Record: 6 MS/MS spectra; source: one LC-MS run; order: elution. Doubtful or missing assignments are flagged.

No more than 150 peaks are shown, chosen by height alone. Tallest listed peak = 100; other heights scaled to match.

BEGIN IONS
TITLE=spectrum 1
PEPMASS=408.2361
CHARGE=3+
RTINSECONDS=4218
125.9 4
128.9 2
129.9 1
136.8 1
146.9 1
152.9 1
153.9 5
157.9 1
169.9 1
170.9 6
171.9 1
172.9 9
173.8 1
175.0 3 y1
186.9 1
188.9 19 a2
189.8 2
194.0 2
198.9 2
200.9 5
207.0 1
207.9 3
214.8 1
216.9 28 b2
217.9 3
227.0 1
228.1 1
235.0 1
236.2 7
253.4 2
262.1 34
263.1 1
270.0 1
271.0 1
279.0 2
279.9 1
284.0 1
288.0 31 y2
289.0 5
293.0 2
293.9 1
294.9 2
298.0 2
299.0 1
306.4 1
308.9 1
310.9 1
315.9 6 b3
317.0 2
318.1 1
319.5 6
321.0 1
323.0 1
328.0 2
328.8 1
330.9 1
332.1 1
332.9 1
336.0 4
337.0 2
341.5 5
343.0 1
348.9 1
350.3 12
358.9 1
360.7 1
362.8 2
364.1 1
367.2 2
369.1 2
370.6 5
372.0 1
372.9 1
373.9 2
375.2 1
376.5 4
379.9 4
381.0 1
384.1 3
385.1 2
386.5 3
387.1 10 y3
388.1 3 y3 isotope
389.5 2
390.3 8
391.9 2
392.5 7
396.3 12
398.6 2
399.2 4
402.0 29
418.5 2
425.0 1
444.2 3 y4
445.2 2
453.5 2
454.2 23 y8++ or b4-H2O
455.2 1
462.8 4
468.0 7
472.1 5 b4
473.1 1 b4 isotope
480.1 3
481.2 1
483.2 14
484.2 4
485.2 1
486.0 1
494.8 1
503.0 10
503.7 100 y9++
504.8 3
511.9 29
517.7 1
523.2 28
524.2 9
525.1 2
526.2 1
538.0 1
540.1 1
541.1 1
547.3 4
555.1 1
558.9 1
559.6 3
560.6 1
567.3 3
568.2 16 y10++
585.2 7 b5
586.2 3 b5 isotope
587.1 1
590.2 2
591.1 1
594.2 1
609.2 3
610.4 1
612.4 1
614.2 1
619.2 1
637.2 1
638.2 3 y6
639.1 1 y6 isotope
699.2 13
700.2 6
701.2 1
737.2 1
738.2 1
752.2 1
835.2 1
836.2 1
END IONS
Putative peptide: SEVRLPN(-17.03)GVLR (prob. 75%); else none of these (prob. 25%)

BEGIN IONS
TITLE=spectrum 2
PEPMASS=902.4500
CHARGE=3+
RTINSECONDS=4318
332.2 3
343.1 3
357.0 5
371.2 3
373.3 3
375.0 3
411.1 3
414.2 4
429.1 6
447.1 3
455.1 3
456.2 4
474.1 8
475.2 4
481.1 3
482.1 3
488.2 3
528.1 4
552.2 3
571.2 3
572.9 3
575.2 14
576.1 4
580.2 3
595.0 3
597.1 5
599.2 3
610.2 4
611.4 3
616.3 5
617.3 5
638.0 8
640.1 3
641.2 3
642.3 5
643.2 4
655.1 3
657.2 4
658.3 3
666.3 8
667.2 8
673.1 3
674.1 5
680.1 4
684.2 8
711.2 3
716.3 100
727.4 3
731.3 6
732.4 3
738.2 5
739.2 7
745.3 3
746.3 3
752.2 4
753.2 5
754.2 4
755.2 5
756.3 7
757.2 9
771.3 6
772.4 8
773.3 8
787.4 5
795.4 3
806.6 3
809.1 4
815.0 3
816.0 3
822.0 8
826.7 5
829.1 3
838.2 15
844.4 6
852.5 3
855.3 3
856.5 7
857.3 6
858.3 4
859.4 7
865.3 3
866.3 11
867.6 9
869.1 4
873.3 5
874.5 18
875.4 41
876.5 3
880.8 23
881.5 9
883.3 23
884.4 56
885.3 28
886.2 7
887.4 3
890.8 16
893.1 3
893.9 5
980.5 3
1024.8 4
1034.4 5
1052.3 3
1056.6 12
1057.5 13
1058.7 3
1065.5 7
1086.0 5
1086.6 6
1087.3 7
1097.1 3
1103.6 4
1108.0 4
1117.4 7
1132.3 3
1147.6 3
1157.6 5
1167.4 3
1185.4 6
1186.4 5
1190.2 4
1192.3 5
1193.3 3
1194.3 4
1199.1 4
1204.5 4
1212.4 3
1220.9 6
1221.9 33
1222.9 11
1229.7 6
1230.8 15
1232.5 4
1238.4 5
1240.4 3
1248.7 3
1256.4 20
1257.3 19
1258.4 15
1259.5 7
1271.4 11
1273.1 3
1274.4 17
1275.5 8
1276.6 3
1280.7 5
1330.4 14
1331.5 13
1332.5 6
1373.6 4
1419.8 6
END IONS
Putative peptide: no peptide assigned

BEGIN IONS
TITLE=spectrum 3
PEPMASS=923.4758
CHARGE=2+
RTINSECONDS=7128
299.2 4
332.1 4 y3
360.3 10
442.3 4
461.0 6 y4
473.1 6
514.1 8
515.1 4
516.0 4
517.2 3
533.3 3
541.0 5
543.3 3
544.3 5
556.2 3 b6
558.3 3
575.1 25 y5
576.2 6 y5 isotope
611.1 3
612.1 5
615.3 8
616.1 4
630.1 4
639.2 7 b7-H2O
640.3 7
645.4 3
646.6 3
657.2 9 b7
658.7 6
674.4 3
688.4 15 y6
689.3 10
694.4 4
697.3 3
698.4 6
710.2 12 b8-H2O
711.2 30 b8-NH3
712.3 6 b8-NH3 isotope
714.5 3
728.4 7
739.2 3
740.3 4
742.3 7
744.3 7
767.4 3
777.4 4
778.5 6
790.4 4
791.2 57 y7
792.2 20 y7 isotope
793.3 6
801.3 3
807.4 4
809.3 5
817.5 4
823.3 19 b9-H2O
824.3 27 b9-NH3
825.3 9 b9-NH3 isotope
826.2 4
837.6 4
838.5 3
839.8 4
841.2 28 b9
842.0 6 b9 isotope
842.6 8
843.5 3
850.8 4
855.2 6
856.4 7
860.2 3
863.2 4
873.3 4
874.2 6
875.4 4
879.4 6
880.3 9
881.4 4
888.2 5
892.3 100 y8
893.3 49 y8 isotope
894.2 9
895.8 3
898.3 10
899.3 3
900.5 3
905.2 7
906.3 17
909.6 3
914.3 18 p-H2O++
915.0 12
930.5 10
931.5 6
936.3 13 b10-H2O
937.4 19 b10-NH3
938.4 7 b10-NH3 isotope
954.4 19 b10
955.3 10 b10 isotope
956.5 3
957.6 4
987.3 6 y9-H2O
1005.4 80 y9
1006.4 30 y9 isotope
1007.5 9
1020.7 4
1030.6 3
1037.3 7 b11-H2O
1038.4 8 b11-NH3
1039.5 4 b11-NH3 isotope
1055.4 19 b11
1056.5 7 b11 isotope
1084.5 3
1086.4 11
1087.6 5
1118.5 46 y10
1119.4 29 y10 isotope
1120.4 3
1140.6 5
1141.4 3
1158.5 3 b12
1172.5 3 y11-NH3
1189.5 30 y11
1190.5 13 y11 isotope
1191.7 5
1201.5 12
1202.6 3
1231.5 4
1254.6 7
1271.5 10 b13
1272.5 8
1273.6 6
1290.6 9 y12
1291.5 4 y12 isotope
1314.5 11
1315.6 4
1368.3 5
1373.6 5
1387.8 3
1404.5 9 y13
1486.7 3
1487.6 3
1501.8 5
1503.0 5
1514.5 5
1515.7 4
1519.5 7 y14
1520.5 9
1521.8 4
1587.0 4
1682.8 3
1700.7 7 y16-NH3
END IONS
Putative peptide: GAVVDNTALLTCLNEGQK (prob. 99%)
Precursor mass error: +3.7 ppm | Explained intensity: 61% | Protein match: Erythronate-4-phosphate dehydrogenase (pdxB, Q8XCR0) | Position in protein: 209-226 | Organism: Escherichia coli

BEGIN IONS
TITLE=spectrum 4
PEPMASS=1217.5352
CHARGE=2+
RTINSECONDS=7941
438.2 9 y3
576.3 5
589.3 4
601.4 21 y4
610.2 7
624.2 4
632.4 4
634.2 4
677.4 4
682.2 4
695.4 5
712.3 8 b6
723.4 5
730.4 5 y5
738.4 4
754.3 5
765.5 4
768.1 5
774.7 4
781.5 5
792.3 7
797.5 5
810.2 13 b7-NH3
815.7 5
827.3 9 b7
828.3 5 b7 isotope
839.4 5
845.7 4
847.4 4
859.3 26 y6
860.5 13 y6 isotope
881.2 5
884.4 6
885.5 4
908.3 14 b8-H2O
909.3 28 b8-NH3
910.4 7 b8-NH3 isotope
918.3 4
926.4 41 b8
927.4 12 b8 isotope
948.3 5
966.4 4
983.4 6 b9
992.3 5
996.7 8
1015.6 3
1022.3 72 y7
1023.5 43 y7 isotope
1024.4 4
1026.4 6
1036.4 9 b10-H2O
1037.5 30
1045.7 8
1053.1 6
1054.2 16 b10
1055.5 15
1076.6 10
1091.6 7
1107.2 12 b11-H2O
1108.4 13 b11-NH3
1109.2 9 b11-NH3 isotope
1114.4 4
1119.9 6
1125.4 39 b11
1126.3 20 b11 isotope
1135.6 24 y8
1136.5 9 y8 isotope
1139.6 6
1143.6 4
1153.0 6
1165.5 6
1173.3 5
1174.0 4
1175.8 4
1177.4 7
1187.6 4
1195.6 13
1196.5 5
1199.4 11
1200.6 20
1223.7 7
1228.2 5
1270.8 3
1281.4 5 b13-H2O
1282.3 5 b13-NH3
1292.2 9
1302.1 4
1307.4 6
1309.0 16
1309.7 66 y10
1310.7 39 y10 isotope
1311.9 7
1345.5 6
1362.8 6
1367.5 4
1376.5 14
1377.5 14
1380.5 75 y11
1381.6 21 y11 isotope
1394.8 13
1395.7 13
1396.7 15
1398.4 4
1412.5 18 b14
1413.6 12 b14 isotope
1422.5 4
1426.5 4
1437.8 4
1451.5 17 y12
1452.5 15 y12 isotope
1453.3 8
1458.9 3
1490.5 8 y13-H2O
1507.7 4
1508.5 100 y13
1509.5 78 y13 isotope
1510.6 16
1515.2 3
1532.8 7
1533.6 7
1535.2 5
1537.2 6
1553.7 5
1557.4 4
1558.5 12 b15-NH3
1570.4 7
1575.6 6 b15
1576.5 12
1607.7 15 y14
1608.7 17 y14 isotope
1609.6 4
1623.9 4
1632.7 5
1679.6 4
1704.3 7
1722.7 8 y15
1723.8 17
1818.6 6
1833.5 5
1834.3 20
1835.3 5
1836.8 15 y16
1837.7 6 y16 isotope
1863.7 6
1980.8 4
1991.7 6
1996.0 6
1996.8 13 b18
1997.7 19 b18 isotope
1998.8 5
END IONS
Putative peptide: N(-17.03)GEWQNDVGAASSIYEEYYQK (prob. 55%); else NGEWQ(-17.03)NDVGAASSIYEEYYQK (prob. 10%); else NGEWQN(-17.03)DVGAASSIYEEYYQK (prob. 5%); else none of these (prob. 30%)
The fragments leave the site open.

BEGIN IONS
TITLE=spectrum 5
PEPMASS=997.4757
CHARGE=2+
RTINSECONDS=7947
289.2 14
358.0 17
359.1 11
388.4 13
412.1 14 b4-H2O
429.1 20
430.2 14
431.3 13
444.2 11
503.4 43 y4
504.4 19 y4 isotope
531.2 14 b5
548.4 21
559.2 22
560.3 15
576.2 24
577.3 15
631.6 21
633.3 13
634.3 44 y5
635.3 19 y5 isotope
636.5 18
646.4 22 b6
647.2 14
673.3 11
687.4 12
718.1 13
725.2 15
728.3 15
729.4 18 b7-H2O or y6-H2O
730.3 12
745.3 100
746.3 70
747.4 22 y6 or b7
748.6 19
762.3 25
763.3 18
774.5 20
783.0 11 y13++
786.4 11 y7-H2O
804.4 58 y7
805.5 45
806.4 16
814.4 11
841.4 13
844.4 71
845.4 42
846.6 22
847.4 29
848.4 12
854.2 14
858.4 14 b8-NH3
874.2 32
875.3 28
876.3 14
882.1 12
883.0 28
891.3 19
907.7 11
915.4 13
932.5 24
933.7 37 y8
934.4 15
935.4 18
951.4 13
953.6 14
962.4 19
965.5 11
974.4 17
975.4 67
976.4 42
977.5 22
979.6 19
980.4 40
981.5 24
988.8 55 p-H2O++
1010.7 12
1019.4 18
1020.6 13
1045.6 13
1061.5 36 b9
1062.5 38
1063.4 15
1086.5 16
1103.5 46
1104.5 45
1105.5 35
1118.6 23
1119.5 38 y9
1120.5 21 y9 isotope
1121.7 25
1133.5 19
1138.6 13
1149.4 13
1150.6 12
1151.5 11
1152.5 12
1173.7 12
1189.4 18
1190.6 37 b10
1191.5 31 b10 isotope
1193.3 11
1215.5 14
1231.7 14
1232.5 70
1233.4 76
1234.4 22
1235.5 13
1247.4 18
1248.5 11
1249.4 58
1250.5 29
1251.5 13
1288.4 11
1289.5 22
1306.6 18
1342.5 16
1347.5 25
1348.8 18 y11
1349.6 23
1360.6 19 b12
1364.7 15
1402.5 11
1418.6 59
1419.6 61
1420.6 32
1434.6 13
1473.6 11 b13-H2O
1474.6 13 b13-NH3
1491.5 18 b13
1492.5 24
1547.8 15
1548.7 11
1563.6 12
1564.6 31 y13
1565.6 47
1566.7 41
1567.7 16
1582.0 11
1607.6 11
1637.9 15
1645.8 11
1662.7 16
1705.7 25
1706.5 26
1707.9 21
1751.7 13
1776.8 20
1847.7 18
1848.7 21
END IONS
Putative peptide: DSQVTDTQWQ(+0.98)GLMSQLR (prob. 75%); else DSQVTDTQ(+0.98)WQGLMSQLR (prob. 15%)
The fragments leave the site open.
Protein match: Uncharacterized protein YbcH (ybcH, P37325) | Position in protein: 32-48 | Organism: Escherichia coli

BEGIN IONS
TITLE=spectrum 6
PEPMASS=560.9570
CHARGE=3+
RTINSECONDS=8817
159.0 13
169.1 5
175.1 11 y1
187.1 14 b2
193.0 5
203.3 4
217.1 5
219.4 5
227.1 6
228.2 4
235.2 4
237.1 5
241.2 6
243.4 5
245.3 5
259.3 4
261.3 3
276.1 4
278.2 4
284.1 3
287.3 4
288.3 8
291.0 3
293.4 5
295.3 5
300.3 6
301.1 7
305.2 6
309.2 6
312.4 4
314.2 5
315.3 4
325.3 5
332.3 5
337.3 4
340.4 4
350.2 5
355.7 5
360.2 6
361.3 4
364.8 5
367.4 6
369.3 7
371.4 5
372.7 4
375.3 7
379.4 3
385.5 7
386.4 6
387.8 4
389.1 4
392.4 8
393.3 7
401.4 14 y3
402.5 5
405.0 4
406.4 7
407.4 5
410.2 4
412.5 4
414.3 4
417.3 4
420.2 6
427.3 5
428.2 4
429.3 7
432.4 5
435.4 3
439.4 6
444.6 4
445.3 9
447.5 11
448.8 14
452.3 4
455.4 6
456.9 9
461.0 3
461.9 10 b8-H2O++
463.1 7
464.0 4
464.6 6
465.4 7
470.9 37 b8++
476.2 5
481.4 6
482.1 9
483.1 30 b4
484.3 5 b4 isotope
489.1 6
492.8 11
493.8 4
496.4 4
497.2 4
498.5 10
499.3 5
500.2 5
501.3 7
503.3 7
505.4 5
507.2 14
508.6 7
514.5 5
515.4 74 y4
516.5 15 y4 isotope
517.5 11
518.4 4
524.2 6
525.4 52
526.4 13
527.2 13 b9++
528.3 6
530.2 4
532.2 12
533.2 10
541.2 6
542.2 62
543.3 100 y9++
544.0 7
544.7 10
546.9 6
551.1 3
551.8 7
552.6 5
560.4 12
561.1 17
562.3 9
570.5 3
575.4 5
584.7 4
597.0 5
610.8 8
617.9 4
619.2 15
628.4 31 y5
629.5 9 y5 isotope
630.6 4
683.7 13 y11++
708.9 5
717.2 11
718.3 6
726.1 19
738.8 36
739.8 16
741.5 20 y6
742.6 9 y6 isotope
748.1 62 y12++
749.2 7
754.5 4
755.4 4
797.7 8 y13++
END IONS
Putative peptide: SVEELNTELLNLLR and a calcium ion in place of two protons (+37.947 Da), position not fixed by the fragments (prob. 90%)
Protein match: Large ribosomal subunit protein uL29 (rpmC, P0A7M8) | Position in protein: 10-23 | Organism: Escherichia coli

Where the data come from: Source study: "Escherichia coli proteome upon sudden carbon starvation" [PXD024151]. Biological source: Escherichia coli. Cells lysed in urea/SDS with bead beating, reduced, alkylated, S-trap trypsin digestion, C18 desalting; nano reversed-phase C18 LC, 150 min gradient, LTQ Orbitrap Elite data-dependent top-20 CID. Sample conditions: material: cells. Protein digestion was performed with trypsin. Instrument and fragmentation method: LTQ Orbitrap Elite, CID. Fragment m/z values are accurate only to about 0.5.